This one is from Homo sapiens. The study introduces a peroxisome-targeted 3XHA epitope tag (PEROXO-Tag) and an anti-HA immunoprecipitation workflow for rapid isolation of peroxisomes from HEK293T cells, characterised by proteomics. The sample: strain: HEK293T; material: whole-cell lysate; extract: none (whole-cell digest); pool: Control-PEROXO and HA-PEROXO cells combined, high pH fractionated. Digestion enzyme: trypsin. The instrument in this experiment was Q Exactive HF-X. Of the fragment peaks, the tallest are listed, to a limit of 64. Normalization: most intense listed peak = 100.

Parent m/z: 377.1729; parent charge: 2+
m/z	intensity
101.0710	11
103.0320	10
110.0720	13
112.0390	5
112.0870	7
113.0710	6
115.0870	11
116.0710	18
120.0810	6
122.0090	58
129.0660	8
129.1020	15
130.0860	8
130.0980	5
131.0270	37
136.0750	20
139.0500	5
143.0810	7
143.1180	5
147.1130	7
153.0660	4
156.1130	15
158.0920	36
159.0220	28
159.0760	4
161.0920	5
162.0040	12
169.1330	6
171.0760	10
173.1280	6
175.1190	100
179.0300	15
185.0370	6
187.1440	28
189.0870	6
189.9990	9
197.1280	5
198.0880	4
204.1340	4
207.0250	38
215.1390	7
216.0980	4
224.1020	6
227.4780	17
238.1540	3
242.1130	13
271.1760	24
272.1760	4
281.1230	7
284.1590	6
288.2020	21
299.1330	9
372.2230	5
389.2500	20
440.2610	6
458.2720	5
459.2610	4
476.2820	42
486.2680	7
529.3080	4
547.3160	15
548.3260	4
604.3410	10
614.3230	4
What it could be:
#1 C(mmts)GASTIR	0.99
PTMs: methylthio (MMTS) blocking on C1 | Theoretical neutral mass: 752.3309 Da | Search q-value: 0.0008 | Measured neutral mass: 752.331 Da | Cleavage: one end was not made by the enzyme
Matched peaks:
101.0710	11	internal GA-CO
103.0320	10	unknown
110.0720	13	unknown
112.0390	5	unknown
112.0870	7	immonium R-NH3
113.0710	6	unknown
115.0870	11	unknown
116.0710	18	unknown
120.0810	6	unknown
122.0090	58	a1
129.0660	8	internal GA
129.1020	15	unknown
130.0860	8	unknown
130.0980	5	unknown
131.0270	37	unknown
136.0750	20	unknown
139.0500	5	unknown
143.0810	7	unknown
143.1180	5	unknown
147.1130	7	unknown
153.0660	4	unknown
156.1130	15	unknown
158.0920	36	y1-NH3
159.0220	28	unknown
159.0760	4	internal AS
161.0920	5	internal ST-CO
162.0040	12	unknown
169.1330	6	unknown
171.0760	10	internal ST-H2O
173.1280	6	unknown
175.1190	100	y1
179.0300	15	a2
185.0370	6	unknown
187.1440	28	internal TI-CO
189.0870	6	internal ST
189.9990	9	unknown
197.1280	5	internal TI-H2O
198.0880	4	internal GAS-H2O
204.1340	4	unknown
207.0250	38	b2
215.1390	7	internal TI
216.0980	4	internal GAS
224.1020	6	unknown
227.4780	17	unknown
238.1540	3	unknown
242.1130	13	unknown
271.1760	24	y2-NH3
272.1760	4	unknown
281.1230	7	unknown
284.1590	6	unknown
288.2020	21	y2
299.1330	9	unknown
372.2230	5	y3-NH3
389.2500	20	y3
440.2610	6	unknown
458.2720	5	y4-H2O
459.2610	4	unknown
476.2820	42	y4
486.2680	7	unknown
529.3080	4	y5-H2O
547.3160	15	y5
548.3260	4	unknown
604.3410	10	y6
614.3230	4	unknown